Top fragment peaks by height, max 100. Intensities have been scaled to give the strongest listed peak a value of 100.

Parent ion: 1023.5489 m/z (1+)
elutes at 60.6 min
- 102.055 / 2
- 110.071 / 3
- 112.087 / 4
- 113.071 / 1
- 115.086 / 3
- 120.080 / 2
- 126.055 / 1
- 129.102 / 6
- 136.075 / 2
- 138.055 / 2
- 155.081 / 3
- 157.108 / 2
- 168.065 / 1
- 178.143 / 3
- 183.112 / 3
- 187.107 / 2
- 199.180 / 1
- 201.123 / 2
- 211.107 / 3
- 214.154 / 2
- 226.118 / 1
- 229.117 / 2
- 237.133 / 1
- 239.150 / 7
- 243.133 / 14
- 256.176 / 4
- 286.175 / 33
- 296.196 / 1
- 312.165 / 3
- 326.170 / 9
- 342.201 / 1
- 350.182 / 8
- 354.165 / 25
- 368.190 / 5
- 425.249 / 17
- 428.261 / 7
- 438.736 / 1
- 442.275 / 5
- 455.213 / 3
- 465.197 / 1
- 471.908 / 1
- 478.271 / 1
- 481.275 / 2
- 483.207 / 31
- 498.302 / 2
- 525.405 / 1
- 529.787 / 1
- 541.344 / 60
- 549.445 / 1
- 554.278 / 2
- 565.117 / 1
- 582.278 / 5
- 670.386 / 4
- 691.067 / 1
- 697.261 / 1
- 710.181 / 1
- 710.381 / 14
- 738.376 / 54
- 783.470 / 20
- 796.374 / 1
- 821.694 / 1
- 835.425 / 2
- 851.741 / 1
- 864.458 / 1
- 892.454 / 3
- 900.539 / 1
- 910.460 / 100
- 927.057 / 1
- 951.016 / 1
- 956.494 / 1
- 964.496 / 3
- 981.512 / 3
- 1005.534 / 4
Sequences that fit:
  (pyro)-QEIEVRPGI (prob. 0.99)
Mods: cyclisation to pyroglutamate on the N-terminus | Formula: C45H74N12O15 | Mass error: +1.9 ppm | Explained intensity: 63% | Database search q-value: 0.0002 | From protein: Eukaryotic translation initiation factor 2 subunit 3 (EIF2S3, P41091) | Position in protein: 292-300 | Protein's organism: Homo sapiens | Measured neutral mass: 1022.542 Da
Peak annotations: y3 +PGI 286.175 | y4 +R 442.275 | y5 +V 541.344 | y6 +E 670.386 | y7 +I 783.470 | b3 +(pyro)-QEI 354.165 | b4 +E 483.207 | b5 +V 582.278 | b6 +R 738.376 | b7 +P 835.425 | b8 +G 892.454 | y4-NH3 425.249 | b4-H2O 465.197 | a3 326.170 | a4 455.213 | a5 554.278 | a6 710.381 | a8 864.458 | prec-H2O 1005.534 | int(PG) 155.081 | int(EV-CO) 201.123 | int(EV-H2O) 211.107 | int(EV) 229.117 | int(EI) 243.133 | int(VR) 256.176 | int(IEV) 342.201 | int(IEVR) 498.302 | Imm-E 102.055 | Imm-R-NH3 112.087

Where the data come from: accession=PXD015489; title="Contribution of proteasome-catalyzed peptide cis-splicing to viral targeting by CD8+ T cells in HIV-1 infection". Sample: Homo sapiens. Sample details: strain: C8166; material: T cell line cells; treatment: uninfected; extract: HLA class I-bound peptides (W6/32 immunoprecipitation). Note that the peptides were measured with no protease digestion. MS instrument: Orbitrap Fusion Lumos.